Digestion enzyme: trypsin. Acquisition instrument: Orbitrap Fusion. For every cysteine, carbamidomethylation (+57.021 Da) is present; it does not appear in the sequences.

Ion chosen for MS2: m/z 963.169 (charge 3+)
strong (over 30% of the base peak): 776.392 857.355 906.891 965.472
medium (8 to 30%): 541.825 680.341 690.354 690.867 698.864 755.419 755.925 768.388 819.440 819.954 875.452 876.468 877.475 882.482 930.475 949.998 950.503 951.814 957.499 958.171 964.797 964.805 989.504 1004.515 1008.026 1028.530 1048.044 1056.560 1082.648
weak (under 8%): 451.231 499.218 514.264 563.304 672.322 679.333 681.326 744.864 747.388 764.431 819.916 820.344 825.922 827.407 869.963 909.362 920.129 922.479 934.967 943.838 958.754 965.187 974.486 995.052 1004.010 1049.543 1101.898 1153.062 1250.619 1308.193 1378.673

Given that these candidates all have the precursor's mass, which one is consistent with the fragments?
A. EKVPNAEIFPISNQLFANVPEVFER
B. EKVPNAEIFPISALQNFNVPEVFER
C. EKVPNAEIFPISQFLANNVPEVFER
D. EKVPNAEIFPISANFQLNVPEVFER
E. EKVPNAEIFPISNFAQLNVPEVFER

Pick B, EKVPNAEIFPISALQNFNVPEVFER.

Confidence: 0.99
Fragment ions: 451.231: y3; 679.333: y5; 776.392: y6; 875.452: y7; 989.504: y8; 1250.619: y10; 1378.673: y11; 930.475: y16^2; 1004.010: y17^2; 768.388: b7; 1028.530: b9; 563.304: b10^2; 698.864: b13^2; 755.419: b14^2; 819.440: b15^2; 876.468: b16^2; 949.998: b17^2; 1056.560: b19^2; 681.326: y11-NH3^2; 690.354: b13-NH3^2; 1048.044: b19-NH3^2; 957.499: precursor-NH3^3; 755.925: b14^2 iso1; 950.503: b17^2 iso1; 1004.515: y17^2 iso1